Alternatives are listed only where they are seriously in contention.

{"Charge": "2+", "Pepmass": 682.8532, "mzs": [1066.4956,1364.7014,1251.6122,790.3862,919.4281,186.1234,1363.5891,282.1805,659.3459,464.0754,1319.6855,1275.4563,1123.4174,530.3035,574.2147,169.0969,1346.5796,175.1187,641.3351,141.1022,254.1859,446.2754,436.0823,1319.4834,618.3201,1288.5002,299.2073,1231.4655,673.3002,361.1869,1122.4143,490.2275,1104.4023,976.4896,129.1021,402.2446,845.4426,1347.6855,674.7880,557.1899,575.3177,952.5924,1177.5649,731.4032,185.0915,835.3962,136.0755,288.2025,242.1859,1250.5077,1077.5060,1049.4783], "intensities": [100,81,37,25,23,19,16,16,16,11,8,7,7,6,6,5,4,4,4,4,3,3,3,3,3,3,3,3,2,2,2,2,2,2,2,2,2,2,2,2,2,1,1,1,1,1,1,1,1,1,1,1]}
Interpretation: [Carbamidomethyl]-IKFEMEQNLR
Estimated confidence: toss-up
Could also be: IK[Carbamidomethyl]FEMEQNLR (long shot)
Positional isomers that this scan does not fully resolve.
Protein match: Keratin, type I cytoskeletal 9 (KRT9, P35527)
Residues: 241-250
Taxon: Homo sapiens
Measured neutral mass: 1363.692 Da
What each peak is for the first candidate: 175.1187 y1, 282.1805 b2-NH3, 288.2025 y2, 299.2073 b2, 402.2446 y3, 446.2754 b3, 530.3035 y4, 575.3177 b4, 641.3351 y5-H2O, 659.3459 y5, 790.3862 y6, 835.3962 b6, 919.4281 y7, 1049.4783 y8-NH3, 1066.4956 y8, 1077.5060 b8, 1177.5649 y9-NH3, 1364.7014 precursor

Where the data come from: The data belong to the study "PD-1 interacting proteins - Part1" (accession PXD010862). Sample: Mus musculus. Enzyme: trypsin. Instrument for these spectra: Orbitrap Fusion Lumos. The software merged each recognised isotope cluster into one peak at charge 1.